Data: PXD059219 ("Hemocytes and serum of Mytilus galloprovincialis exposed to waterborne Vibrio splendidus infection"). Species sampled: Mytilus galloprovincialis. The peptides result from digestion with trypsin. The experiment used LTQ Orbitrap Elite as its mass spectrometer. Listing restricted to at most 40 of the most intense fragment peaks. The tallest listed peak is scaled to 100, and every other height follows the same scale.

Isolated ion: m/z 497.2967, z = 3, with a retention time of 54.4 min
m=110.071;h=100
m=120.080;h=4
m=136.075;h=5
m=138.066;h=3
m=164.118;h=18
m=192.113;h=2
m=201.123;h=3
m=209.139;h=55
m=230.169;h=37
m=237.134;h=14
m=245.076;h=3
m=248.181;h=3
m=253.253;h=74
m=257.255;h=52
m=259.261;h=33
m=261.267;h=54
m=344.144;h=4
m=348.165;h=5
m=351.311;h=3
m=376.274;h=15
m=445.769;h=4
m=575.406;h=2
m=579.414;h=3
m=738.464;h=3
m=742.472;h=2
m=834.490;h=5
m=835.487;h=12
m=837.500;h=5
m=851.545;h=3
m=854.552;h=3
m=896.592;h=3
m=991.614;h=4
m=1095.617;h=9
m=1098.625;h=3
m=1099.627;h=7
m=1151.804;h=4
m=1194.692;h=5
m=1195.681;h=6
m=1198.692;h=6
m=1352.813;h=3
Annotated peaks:
  110.071 immonium H
  136.075 immonium Y
  209.139 a2
  230.169 intact tag
  237.134 b2
  344.144 int VED
  348.165 b3-H2O
  376.274 y1
  896.592 y3
  1352.813 y7
Match: HVEDLYK[TMT6plex]K[TMT6plex], probability 40%